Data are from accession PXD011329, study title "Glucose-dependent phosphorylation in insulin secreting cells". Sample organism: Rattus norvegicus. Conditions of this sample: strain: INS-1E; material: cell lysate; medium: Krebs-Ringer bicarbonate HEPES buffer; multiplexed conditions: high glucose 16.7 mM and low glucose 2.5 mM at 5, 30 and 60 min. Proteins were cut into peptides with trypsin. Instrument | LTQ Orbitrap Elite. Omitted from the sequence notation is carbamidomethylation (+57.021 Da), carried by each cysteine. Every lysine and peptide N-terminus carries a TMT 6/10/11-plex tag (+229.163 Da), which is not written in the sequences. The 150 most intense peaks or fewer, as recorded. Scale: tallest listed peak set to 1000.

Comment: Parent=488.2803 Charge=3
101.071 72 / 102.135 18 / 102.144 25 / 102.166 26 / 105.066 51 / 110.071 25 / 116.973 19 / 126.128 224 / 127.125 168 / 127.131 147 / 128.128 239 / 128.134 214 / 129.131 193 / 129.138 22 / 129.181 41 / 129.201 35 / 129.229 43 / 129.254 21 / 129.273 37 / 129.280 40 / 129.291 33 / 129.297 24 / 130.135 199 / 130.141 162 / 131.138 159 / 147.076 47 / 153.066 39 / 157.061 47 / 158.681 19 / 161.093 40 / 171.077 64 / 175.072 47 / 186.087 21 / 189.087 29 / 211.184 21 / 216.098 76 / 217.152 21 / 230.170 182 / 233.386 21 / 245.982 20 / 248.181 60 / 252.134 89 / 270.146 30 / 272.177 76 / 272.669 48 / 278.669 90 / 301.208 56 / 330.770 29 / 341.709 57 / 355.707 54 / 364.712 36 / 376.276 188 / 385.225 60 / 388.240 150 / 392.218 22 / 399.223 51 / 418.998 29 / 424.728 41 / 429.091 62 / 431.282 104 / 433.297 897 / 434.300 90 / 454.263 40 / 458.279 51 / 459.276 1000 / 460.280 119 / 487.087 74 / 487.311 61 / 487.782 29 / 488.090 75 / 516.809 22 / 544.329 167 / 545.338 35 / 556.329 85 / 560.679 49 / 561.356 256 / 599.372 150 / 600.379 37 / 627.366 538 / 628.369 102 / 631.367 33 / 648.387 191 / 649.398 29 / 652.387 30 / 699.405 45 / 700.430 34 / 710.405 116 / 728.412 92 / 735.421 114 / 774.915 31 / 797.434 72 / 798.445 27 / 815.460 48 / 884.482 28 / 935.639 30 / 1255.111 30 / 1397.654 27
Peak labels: 376.276 y1+; 433.297 y2+; 217.152 y2++; 561.356 y3+; 648.387 y4+; 735.421 y5+; 301.208 b1+; 388.240 b2+; 459.276 b3+; 556.329 b4+; 627.366 b5+; 728.412 b6+; 544.329 y3-NH3+; 272.669 y3-NH3++; 631.367 y4-NH3+; 710.405 b6-H2O+; 797.434 b7-H2O+; 431.282 a3+; 599.372 a5+; 147.076 int(SS-CO); 157.061 int(SS-H2O); 161.093 int(TS-CO); 171.077 int(TS-H2O); 175.072 int(SS); 186.087 int(QG); 189.087 int(TS); 216.098 int(SQ); 252.134 int(PAT-H2O); 270.146 int(PAT); 101.071 immonium Q; 230.170 tag ion; 126.128 reporter ion; 127.125 reporter ion; 127.131 reporter ion; 128.128 reporter ion; 128.134 reporter ion; 129.131 reporter ion; 129.138 reporter ion; 130.135 reporter ion; 130.141 reporter ion; 131.138 reporter ion; 434.300 y2+ M+1; 460.280 b3+ M+1; 545.338 y3-NH3+ M+1; 600.379 a5+ M+1; 628.369 b5+ M+1
Leading candidate: ASAPATSSQGK, 99%
Modified residues: only the fixed ones | Monoisotopic mass: 1461.8193 Da | Error: -0.2 ppm | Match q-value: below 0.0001 | Observed mass: 1461.819 Da | Order not shown by the fragments: none